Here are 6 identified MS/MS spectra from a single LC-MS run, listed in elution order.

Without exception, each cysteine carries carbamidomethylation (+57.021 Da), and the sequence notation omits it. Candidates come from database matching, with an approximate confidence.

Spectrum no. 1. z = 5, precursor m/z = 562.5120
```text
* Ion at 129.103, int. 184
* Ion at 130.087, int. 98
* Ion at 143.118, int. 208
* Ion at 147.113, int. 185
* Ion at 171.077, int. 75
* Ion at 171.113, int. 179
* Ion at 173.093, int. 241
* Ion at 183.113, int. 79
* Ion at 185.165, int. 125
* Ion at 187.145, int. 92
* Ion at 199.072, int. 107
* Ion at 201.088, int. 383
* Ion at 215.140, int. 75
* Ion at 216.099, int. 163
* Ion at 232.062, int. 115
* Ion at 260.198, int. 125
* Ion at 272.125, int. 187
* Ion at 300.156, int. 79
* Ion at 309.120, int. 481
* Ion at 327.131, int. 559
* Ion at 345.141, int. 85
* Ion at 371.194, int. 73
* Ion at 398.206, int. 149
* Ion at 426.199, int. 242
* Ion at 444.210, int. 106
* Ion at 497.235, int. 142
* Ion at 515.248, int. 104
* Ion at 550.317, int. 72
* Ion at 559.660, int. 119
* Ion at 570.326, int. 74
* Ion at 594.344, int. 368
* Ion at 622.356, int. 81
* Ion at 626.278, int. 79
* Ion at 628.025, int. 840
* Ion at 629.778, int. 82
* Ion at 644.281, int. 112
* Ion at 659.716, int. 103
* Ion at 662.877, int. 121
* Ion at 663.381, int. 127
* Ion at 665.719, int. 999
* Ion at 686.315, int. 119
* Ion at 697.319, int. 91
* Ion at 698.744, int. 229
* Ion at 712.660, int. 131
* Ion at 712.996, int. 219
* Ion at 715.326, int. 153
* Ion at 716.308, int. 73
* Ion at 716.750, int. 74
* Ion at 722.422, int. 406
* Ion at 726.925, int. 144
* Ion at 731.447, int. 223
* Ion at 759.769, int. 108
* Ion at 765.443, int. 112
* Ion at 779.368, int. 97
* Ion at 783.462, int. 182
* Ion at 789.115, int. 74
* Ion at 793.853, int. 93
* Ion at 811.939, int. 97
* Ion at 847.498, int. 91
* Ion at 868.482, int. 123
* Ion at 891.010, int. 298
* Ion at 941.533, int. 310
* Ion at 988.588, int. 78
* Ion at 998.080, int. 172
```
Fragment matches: y1 +K at 147.113, y2 +I at 260.198, y3^2 +I at 187.145, y6 +PNF at 731.447, y8 +EK at 988.588, y11^2 +AHQ at 662.877, y12^2 +K at 726.925, y13^2 +L at 783.462, y14^2 +Q at 847.498, y15^2 +S at 891.010, y15^3 at 594.344, y16^2 +T at 941.533, y16^3 at 628.025, y17^2 +L at 998.080, y17^3 at 665.719, y18^3 +V at 698.744, y19^3 +A at 722.422, y20^3 +E at 765.443, y21^3 +A at 789.115, b3 +Q[Deamidated]SQ at 345.141, b4 +V at 444.210, b5 +A at 515.248, b7 +EA at 715.326, y1-18 at 129.103, y1-17 at 130.087, y9-17^2 at 550.317, b2-18 at 199.072, b3-18 at 327.131, b4-18 at 426.199, b5-18 at 497.235, b6-18 at 626.278, b7-18 at 697.319, internal VA-28 at 143.118, internal VA at 171.113, internal AE-28 at 173.093, internal AE at 201.088, internal LT at 215.140, internal SQ at 216.099, internal AEA at 272.125, internal VAE at 300.156, internal VAEA at 371.194, y11^2 13C at 663.381
Sequences that fit: {"Q[Deamidated]SQVAEAVLTSQLKAHQEKPNFIIK": 0.85, "QSQ[Deamidated]VAEAVLTSQLKAHQEKPNFIIK": 0.15}
Protein's organism: Homo sapiens
Residues the ladder does not order: Q1-Q3, A15-Q17, E18-K19, P20-F22

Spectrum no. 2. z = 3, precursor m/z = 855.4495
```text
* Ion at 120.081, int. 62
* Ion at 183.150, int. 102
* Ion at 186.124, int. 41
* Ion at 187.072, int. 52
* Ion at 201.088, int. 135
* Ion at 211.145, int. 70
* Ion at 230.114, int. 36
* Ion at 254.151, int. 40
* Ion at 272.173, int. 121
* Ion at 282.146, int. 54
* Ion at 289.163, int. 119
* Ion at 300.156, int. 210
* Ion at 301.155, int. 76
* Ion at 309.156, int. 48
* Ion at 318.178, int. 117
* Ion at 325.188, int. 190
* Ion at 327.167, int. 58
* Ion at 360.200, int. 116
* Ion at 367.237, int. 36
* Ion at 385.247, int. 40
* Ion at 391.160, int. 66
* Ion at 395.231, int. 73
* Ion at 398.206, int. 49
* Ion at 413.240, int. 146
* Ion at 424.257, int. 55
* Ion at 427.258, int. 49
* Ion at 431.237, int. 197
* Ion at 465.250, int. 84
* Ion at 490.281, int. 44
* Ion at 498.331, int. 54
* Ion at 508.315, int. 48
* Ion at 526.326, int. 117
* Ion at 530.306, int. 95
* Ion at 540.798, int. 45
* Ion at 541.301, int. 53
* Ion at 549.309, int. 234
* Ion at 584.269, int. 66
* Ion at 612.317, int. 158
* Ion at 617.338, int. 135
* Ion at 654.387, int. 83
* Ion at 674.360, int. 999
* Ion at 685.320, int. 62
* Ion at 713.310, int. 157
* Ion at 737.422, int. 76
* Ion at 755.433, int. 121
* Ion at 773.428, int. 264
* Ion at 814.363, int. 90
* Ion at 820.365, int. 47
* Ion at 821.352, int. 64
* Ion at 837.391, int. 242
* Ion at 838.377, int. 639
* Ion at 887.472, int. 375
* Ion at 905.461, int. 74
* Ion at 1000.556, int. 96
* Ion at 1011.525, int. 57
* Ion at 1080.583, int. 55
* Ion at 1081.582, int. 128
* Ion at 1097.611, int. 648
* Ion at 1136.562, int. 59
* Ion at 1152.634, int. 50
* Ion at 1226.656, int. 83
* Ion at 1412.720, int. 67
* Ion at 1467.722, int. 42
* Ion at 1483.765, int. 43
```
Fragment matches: y3 +GGR at 289.163, y4 +A at 360.200, y5 +A at 431.237, y6 +V at 530.306, y7 +S at 617.338, y8 +G at 674.360, y9 +V at 773.428, y10 +N at 887.472, y11 +L at 1000.556, y12 +P at 1097.611, y12^2 at 549.309, y13 +E at 1226.656, y15 +GE at 1412.720, y16 +A at 1483.765, y19^2 +PTQ at 905.461, b2 +EA at 201.088, b3 +V at 300.156, b4 +L at 413.240, b5 +L at 526.326, b6 +Q at 654.387, b7 +T at 755.433, b10 +PTQ at 1081.582, b11 +A at 1152.634, y12-17 at 1080.583, y12-17^2 at 540.798, b3-18 at 282.146, b4-18 at 395.231, b5-18 at 508.315, b7-18 at 737.422, a4 at 385.247, a5 at 498.331, internal PL-28 at 183.150, internal GE at 187.072, internal PL at 211.145, internal QT at 230.114, internal QTP-18 at 309.156, internal PLN at 325.188, internal QTP at 327.167, internal PTQA at 398.206, internal PLNV at 424.257, internal PTQAGE at 584.269, y12-17^2 13C at 541.301
Sequences that fit: {"EAVLLQTPTQAGEEPLNVGSVAAGGR": 0.99}
Protein's organism: Homo sapiens
Residues the ladder does not order: E1-A2, P8-Q10, G12-E13, G24-R26

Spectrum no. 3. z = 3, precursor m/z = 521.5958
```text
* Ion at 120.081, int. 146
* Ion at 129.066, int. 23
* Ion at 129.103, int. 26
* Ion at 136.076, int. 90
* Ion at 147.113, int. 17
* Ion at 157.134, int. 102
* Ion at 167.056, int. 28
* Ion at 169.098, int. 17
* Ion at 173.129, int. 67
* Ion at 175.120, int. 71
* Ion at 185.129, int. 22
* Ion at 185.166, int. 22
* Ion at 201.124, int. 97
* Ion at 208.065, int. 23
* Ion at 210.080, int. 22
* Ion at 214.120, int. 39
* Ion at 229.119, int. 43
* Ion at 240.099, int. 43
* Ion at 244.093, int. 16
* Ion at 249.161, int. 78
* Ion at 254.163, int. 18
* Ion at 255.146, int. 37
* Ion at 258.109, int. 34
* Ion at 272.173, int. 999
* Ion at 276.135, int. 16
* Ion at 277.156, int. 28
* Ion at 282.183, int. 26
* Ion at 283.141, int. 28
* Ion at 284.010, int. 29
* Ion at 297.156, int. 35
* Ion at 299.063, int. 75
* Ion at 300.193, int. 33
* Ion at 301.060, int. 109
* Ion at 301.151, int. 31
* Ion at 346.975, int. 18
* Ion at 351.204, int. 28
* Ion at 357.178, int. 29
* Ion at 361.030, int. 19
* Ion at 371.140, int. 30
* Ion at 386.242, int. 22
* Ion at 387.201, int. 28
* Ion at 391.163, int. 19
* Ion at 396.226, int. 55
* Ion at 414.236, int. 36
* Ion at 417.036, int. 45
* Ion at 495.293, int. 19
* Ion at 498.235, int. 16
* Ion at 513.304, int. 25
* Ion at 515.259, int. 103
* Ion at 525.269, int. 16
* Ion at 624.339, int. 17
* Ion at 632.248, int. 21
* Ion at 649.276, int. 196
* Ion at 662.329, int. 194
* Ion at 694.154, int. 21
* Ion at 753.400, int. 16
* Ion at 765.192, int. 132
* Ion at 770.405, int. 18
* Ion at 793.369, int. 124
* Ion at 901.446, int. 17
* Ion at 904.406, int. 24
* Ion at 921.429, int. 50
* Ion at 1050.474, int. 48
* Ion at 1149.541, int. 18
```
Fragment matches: y1 +R at 175.120, y2 +P at 272.173, y3 +D at 387.201, y4 +Q at 515.259, y5 +F at 662.329, y6 +M at 793.369, y7 +Q at 921.429, y8 +E at 1050.474, y9 +V at 1149.541, b3 +GGV at 214.120, b4 +S at 301.151, b5 +L at 414.236, b6 +V at 513.304, b8 +EQ at 770.405, b9 +M at 901.446, y2-18 at 254.163, y2-17 at 255.146, y4-17 at 498.235, y7-17 at 904.406, b4-18 at 283.141, b5-18 at 396.226, b6-18 at 495.293, b7-18 at 624.339, a5 at 386.242, internal SL-28 at 173.129, internal SL at 201.124, internal VE at 229.119, internal EQ-18 at 240.099, internal QD at 244.093, internal EQ at 258.109, internal FQ at 276.135, internal VSL-18 at 282.183, internal VSL at 300.193, internal VEQ at 357.178, internal FQD at 391.163, imm F at 120.081
Sequences that fit: {"GGVSLVEQMFQDPR": 0.99}
Protein's organism: Homo sapiens
Residues the ladder does not order: G1-V3

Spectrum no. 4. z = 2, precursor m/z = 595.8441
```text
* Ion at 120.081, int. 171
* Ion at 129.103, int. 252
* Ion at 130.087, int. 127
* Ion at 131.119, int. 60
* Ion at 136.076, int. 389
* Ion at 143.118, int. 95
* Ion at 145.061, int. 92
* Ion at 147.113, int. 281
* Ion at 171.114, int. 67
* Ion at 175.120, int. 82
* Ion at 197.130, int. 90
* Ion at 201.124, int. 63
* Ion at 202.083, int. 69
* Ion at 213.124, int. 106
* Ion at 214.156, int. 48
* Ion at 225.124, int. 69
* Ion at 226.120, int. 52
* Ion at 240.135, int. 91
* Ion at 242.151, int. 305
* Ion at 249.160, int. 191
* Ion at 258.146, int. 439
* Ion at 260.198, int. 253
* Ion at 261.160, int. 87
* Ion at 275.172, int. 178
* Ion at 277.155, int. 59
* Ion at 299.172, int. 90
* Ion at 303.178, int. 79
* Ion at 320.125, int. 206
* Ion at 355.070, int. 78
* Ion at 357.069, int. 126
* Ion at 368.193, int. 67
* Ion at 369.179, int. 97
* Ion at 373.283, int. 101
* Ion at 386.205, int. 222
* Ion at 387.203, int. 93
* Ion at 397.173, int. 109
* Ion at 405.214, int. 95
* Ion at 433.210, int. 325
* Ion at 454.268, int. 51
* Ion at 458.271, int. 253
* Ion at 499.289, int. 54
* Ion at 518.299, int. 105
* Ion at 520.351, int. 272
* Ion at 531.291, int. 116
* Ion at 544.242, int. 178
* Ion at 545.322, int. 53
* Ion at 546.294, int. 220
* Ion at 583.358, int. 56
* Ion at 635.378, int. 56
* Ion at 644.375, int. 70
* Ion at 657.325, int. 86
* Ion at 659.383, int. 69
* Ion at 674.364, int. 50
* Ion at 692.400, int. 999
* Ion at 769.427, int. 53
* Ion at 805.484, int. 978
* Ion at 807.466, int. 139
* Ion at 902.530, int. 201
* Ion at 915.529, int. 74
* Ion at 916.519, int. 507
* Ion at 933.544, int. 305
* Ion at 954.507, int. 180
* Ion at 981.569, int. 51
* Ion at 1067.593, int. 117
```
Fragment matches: y1 +K at 147.113, y2 +I at 260.198, y3 +L at 373.283, y4 +F at 520.351, y5 +D at 635.378, y6 +G at 692.400, y7 +L at 805.484, y8 +Q at 933.544, b2 +SG at 145.061, b3 +L at 258.146, b4 +Q at 386.205, b5 +L at 499.289, y1-18 at 129.103, y1-17 at 130.087, y8-18 at 915.529, y8-17 at 916.519, y8-18^2 at 458.271, b3-18 at 240.135, b4-18 at 368.193, b4-17 at 369.179, internal GL-28 at 143.118, internal GL at 171.114, internal LQ-28 at 214.156, internal LQ at 242.151, internal FL at 261.160, internal GLQ at 299.172, internal GDF at 320.125, internal LGDF at 433.210, imm F at 120.081
Sequences that fit: {"SGLQLGDFLIK": 0.99}
Protein's organism: Homo sapiens
Residues the ladder does not order: S1-G2

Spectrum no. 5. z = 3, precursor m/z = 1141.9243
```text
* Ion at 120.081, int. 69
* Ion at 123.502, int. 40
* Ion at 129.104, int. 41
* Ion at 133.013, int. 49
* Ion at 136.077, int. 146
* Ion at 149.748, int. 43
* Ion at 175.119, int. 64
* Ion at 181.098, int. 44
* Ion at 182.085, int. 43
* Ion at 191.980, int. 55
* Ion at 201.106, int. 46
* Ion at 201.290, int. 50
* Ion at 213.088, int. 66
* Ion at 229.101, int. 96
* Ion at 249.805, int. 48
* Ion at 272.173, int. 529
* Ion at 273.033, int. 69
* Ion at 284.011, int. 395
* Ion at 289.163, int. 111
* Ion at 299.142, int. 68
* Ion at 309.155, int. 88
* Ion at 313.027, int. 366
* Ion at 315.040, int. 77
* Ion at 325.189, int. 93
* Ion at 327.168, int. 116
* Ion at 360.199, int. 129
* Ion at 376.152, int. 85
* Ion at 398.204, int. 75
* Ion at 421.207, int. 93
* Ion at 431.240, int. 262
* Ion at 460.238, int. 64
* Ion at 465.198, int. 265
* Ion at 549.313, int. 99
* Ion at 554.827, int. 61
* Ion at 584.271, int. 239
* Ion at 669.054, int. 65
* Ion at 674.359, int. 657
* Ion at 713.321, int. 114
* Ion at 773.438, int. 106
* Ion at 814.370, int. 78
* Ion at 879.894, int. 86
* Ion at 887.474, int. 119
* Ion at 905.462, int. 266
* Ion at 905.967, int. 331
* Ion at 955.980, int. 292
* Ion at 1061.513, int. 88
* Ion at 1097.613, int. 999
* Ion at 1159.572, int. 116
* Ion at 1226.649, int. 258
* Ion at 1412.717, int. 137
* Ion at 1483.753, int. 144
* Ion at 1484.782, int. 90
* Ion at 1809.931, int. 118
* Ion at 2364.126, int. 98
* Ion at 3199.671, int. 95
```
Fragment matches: y1 +R at 175.119, y3 +GG at 289.163, y4 +A at 360.199, y5 +A at 431.240, y8 +GSV at 674.359, y9 +V at 773.438, y10 +N at 887.474, y12 +PL at 1097.613, y12^2 at 549.313, y13 +E at 1226.649, y15 +GE at 1412.717, y16 +A at 1483.753, y19 +PTQ at 1809.931, y19^2 at 905.462, y20^2 +T at 955.980, b5 at 584.271, b10 at 1159.572, a2 at 299.142, internal QTP-18 at 309.155, internal PLN at 325.189, internal QTP at 327.168, internal PTQA at 398.204, internal YTGV at 421.207, imm Y at 136.077, y19^2 13C at 905.967
Sequences that fit: {"YYTGVIYEAVLLQTPTQAGEEPLNVGSVAAGGR": 0.90}
Protein's organism: Homo sapiens
Residues the ladder does not order: Y1-V5, I6-V10, L11-Q13, P15-Q17, G19-E20, P22-L23, G26-V28

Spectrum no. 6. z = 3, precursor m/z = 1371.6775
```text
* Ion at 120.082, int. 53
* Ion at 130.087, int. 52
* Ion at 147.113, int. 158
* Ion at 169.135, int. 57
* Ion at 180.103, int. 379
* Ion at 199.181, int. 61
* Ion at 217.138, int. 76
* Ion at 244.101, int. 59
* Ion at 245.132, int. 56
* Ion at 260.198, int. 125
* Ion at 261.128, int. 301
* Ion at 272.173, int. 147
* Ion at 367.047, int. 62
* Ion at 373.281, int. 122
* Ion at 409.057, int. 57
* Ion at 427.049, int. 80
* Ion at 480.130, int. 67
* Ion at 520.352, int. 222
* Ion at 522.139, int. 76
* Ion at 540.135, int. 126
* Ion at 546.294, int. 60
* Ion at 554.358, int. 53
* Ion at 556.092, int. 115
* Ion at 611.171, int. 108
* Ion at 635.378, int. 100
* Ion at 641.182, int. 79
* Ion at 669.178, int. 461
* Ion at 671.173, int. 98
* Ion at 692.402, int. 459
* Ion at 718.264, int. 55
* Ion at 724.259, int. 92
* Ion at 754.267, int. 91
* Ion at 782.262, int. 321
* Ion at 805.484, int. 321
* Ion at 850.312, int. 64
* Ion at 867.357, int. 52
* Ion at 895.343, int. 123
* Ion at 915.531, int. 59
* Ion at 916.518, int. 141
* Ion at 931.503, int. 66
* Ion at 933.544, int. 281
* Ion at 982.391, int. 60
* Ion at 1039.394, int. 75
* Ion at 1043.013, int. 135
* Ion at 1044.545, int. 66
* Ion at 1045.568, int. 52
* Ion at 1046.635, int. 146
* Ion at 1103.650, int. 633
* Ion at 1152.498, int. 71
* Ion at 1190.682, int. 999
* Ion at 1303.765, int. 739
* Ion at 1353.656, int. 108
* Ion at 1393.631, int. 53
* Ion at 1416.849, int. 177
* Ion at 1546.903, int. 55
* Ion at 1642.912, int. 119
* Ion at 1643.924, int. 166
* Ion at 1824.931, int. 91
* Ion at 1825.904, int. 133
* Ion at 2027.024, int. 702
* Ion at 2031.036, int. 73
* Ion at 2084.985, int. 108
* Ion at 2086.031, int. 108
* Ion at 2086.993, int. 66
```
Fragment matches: y1 +K at 147.113, y2 +I at 260.198, y3 +L at 373.281, y4 +F at 520.352, y5 +D at 635.378, y6 +G at 692.402, y7 +L at 805.484, y8 +Q at 933.544, y9 +L at 1046.635, y10 +G at 1103.650, y11 +S at 1190.682, y12 +L at 1303.765, y13 +I at 1416.849, y1-17 at 130.087, y8-18 at 915.531, y8-17 at 916.518, internal MI-28 at 217.138, internal MI at 245.132, imm F at 120.082
Sequences that fit: {"DFDIAGQFDPMIPDAECLKIMCEILSGLQLGDFLIK": 0.90}
Protein's organism: Homo sapiens
Residues the ladder does not order: D1-E23

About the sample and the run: Species: Homo sapiens. Fragmentation = HCD.